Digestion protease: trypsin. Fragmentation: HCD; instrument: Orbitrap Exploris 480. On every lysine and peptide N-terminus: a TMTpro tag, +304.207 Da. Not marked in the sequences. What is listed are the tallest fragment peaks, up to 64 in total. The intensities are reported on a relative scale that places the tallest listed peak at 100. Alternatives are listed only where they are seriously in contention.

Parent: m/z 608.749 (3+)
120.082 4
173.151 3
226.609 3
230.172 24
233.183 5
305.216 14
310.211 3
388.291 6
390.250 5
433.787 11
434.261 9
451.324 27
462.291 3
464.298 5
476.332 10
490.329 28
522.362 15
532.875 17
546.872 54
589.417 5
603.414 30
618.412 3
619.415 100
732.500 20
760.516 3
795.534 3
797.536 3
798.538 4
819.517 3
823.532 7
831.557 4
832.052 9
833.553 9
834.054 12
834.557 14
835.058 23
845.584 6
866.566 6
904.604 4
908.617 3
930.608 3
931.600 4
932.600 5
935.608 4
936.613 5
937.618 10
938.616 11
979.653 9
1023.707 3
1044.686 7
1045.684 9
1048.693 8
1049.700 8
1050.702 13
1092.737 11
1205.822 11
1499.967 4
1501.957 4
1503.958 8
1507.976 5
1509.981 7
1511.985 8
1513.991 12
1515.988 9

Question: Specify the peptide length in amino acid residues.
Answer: Peptide length = 8 residues.

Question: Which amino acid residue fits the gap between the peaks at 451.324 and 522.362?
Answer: The spacing of 71.038 matches alanine (A), whose residue mass is 71.037.

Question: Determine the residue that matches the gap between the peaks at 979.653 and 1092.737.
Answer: The interval measures 113.084 and matches leucine or isoleucine (L/I), residue mass 113.084.

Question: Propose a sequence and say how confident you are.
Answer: {"EKLLLPAK": "99%"}

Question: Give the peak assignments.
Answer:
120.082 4 n/a
173.151 3 n/a
226.609 3 n/a
230.172 24 n/a
233.183 5 n/a
305.216 14 whole tag
310.211 3 y(3)++
388.291 6 n/a
390.250 5 n/a
433.787 11 b(2)++
434.261 9 b(1)
451.324 27 y(1)
462.291 3 n/a
464.298 5 n/a
476.332 10 n/a
490.329 28 b(3)++
522.362 15 y(2)
532.875 17 n/a
546.872 54 b(4)++
589.417 5 n/a
603.414 30 b(5)++
618.412 3 n/a
619.415 100 y(3)
732.500 20 y(4)
760.516 3 n/a
795.534 3 n/a
797.536 3 n/a
798.538 4 n/a
819.517 3 n/a
823.532 7 n/a
831.557 4 n/a
832.052 9 n/a
833.553 9 n/a
834.054 12 n/a
834.557 14 n/a
835.058 23 n/a
845.584 6 y(5)
866.566 6 b(2)
904.604 4 n/a
908.617 3 n/a
930.608 3 n/a
931.600 4 n/a
932.600 5 n/a
935.608 4 n/a
936.613 5 n/a
937.618 10 n/a
938.616 11 n/a
979.653 9 b(3)
1023.707 3 n/a
1044.686 7 n/a
1045.684 9 n/a
1048.693 8 n/a
1049.700 8 n/a
1050.702 13 n/a
1092.737 11 b(4)
1205.822 11 b(5)
1499.967 4 n/a
1501.957 4 n/a
1503.958 8 n/a
1507.976 5 n/a
1509.981 7 n/a
1511.985 8 n/a
1513.991 12 n/a
1515.988 9 n/a

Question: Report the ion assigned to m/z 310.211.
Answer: It is y(3)++ at m/z 310.211: the last 3 residues (PAK), charge 2+.